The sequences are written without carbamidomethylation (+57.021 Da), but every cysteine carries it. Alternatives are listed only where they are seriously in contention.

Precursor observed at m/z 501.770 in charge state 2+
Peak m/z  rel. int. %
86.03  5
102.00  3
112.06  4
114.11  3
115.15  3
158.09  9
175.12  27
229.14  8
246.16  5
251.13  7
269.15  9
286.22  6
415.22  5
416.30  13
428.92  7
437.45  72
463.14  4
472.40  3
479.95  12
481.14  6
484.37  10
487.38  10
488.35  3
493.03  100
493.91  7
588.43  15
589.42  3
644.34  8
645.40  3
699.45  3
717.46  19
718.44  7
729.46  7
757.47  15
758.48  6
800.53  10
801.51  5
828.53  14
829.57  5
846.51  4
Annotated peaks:
175.12	y1
246.16	y2
416.30	y4
487.38	y5
588.43	y6
717.46	y7
437.45	y8^2
286.22	b2
415.22	b3
644.34	b6
757.47	b7
828.53	b8
158.09	y1-NH3
229.14	y2-NH3
699.45	y7-H2O
269.15	b2-NH3
729.46	a7
800.53	a8
493.03	prec-H2O^2
86.03	imm(L/I)
589.42	y6+i
645.40	b6+i
718.44	y7+i
758.48	b7+i
829.57	b8+i
Rank 1: ERETAGLAR [very high]
Elemental formula: C40H71N15O15
Explained intensity: 83%
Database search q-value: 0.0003
Observed mass: 1001.525 Da

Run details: The biological source of the sample is Toxoplasma gondii. The digesting enzyme was trypsin. The measurements were made on Orbitrap Eclipse. Low-resolution MS/MS; allow 0.5 m/z on fragment masses.